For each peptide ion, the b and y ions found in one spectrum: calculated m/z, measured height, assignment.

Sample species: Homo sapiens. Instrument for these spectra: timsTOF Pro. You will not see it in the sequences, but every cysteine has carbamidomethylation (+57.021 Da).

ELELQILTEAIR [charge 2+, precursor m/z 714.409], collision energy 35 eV
243.134(634) <b(2)>
359.240(191) <y(3)>
372.177(999) <b(3)>
485.261(495) <b(4)>
488.283(582) <y(4)>
589.330(921) <y(5)>
613.319(930) <b(5)>
702.414(886) <y(6)>
726.403(530) <b(6)>
815.499(348) <y(7)>
943.557(521) <y(8)>
1056.641(704) <y(9)>
1185.684(304) <y(10)>

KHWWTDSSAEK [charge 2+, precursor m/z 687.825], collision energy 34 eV
452.240(999) <b(3)>
638.320(644) <b(4)>
737.331(564) <y(7)>
923.411(628) <y(8)>
1228.538(983) <b(10)>

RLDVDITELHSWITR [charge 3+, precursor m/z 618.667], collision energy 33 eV
385.219(338) <b(3)>
389.251(277) <y(3)>
400.214(868) <y(6)^2+>
484.288(403) <b(4)>
571.801(415) <y(9)^2+>
575.330(653) <y(4)>
596.820(511) <b(10)^2+>
599.315(461) <b(5)>
662.362(661) <y(5)>
712.399(446) <b(6)>
733.375(223) <b(12)^2+>
789.917(476) <b(13)^2+>
792.904(427) <y(13)^2+>
799.421(999) <y(6)>
813.446(254) <b(7)>
912.505(269) <y(7)>
942.489(304) <b(8)>
1041.548(142) <y(8)>
1055.573(384) <b(9)>
1142.595(277) <y(9)>

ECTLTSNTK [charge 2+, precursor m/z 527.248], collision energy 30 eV
362.203(792) <y(3)>
449.235(999) <y(4)>
550.283(462) <y(5)>
663.367(338) <y(6)>
764.415(806) <y(7)>
924.445(289) <y(8)>

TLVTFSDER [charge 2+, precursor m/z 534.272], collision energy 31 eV
215.139(291) <b(2)>
304.162(275) <y(2)>
419.188(162) <y(3)>
506.221(229) <y(4)>
653.289(445) <y(5)>
754.337(999) <y(6)>
764.383(183) <b(7)>
853.405(595) <y(7)>